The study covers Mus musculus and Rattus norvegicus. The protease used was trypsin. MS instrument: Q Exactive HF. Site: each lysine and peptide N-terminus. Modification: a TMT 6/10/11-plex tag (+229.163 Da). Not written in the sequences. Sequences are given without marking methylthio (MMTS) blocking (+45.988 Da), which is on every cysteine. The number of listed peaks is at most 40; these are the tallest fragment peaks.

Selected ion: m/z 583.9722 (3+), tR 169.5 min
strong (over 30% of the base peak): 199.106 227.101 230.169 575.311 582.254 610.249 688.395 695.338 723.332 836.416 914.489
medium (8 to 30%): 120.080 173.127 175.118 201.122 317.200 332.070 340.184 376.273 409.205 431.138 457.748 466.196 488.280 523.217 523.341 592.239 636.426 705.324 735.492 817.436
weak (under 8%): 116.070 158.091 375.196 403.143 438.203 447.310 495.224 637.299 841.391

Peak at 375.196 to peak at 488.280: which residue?
Gap 113.084: leucine or isoleucine (L/I), residue mass 113.084.

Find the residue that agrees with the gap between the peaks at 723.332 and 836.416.
The match is leucine or isoleucine (L/I): gap 113.084, residue mass 113.084.

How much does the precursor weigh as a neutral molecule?
1748.895 Da = 3 × (m/z − 1.00728).

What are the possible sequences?
SCGSLLPELSLAER 0.99

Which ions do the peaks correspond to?
175.118 (y1); 375.196 (y3); 488.280 (y4); 575.311 (y5); 688.395 (y6); 817.436 (y7); 914.489 (y8); 457.748 (y8^2); 317.200 (b1); 466.196 (b2); 523.217 (b3); 610.249 (b4); 723.332 (b5); 836.416 (b6); 158.091 (y1-NH3); 592.239 (b4-H2O); 705.324 (b5-H2O); 438.203 (a2); 495.224 (a3); 582.254 (a4); 695.338 (a5); 173.127 (int SL-CO); 199.106 (int PE-CO); 201.122 (int SL); 227.101 (int PE); 340.184 (int LPE); 230.169 (tag ion)

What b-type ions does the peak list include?
b1, b2, b3, b4, b5 and b6.